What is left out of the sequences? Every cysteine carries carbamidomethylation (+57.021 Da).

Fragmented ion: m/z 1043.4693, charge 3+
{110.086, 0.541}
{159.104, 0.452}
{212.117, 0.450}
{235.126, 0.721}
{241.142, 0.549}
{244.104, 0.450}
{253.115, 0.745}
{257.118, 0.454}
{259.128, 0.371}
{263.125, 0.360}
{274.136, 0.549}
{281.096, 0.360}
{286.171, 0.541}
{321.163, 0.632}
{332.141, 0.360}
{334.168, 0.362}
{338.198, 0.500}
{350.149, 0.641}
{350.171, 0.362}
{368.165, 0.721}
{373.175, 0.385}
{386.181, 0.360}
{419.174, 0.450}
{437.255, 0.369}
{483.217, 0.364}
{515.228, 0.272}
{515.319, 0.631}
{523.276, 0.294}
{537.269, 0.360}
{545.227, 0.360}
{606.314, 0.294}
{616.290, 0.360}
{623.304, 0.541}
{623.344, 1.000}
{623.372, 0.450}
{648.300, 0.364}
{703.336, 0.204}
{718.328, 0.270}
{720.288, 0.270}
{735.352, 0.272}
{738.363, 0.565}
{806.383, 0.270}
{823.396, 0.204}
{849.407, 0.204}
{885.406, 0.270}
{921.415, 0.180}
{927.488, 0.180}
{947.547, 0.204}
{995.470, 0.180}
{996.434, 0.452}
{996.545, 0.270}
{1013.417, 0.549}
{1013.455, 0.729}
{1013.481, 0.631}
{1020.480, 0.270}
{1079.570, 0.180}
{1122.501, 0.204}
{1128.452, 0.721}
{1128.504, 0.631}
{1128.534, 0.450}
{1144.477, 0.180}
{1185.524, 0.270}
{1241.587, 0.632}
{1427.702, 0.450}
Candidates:
  SPNSFGFVSPHDIGQMWIDQFDWVYR | 0.90
Monoisotopic mass: 3127.4287 Da; Share of listed intensity explained: 33%; Backbone bonds with an ion: 10 of 25; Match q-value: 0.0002; From protein: Peptidoglycan deacetylase (pgdA, O25080); Observed mass: 3127.386 Da; Stretches of unproven order: S1-S4, F5-P10, H11-M16, V24-R26
Identified fragments: 321.163 -> y2-NH3; 350.149 -> int(PHD); 368.165 -> b4-H2O; 386.181 -> b4; 437.255 -> y3; 515.228 -> b5-H2O; 606.314 -> y4-NH3; 623.344 -> y4; 720.288 -> b7-NH3; 738.363 -> y5; 885.406 -> y6; 995.470 -> y7-H2O; 996.434 -> y7-NH3; 1013.481 -> y7; 1020.480 -> b10; 1122.501 -> b20^2; 1128.504 -> y8; 1241.587 -> y9; 1427.702 -> y10

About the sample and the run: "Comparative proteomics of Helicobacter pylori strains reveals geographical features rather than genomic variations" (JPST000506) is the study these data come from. Recorded for this sample: organism: Helicobacter pylori. Proteins were subjected to digestion with trypsin.